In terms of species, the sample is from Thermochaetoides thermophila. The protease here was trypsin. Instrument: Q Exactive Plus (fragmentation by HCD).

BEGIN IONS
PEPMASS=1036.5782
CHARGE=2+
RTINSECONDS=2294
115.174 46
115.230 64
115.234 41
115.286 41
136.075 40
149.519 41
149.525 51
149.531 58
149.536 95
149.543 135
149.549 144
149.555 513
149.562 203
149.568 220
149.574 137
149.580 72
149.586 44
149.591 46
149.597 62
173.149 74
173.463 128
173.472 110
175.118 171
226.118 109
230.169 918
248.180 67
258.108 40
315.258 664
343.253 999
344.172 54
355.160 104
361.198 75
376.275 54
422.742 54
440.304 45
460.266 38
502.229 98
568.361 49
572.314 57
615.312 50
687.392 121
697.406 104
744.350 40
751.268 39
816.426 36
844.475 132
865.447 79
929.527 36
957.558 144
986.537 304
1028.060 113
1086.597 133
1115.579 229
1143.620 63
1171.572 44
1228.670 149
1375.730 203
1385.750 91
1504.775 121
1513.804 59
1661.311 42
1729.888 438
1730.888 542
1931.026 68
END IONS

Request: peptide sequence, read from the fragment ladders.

Precursor at m/z 1036.5782 and 2+, hence neutral mass 2071.142 Da.

y series read C-terminus first; origin at water plus a proton (19.018):
y1 175.118: +156.100 = R
y2 361.198: +186.080 = W
y3 460.266: +99.068 = V
y5 687.392: +227.126 = a gap that could be A + R, or L/I + N, or Q + V
y6 816.426: +129.034 = E
y7 929.527: +113.101 = L/I
y8 986.537: +57.010 = G
y9 1115.579: +129.042 = E
y10 1228.670: +113.091 = L/I
y11 1375.730: +147.060 = F
y12 1504.775: +129.045 = E
y14 1729.888: +225.113 = a gap that could be P + Q
Beyond the last y ion, up to the whole peptide (MH+): 342.26 = L/I with the terminal +229.16

Starting from a proton (1.007), the b series reads from the N-terminus:
b1 343.253: +342.246 = L/I with the terminal +229.16
b2 440.304: +97.051 = P
b3 568.361: +128.057 = Q
b4 697.406: +129.045 = E
b5 844.475: +147.069 = F
b6 957.558: +113.083 = L/I
b7 1086.597: +129.039 = E
b8 1143.620: +57.023 = G
b10 1385.750: +242.130 = a gap that could be E + L/I
b11 1513.804: +128.054 = Q

Joining the ladders at b 1513.804 and y 460.266: 99.09 = V

For the matched peptide, (+229.16)-LPQEFIEGLEQVVWR, the calculated mass is 2071.131 Da. The masses do not tell L from I, so that choice is not read from the ladders.

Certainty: 90%
Marked peaks: b1 at 343.253, whole tag at 230.169, a1 at 315.258, y14 M+1 at 1730.888, y14 at 1729.888, y8 at 986.537, y9 at 1115.579, y11 at 1375.730, y1 at 175.118, y10 at 1228.670, b6 at 957.558, b7 at 1086.597, b5 at 844.475, y5 at 687.392, y12 at 1504.775, prec-NH3++ at 1028.060, PQ internal at 226.118, PQE internal at 355.160, b4 at 697.406, PQEF internal at 502.229, b10 at 1385.750, y14++ at 865.447, y2 at 361.198, b8 at 1143.620, b11 at 1513.804, y2-NH3 at 344.172, PQEFI internal at 615.312, b3 at 568.361, b2 at 440.304, QE internal at 258.108, PQEFIE internal at 744.350, y3 at 460.266, y6 at 816.426, y7 at 929.527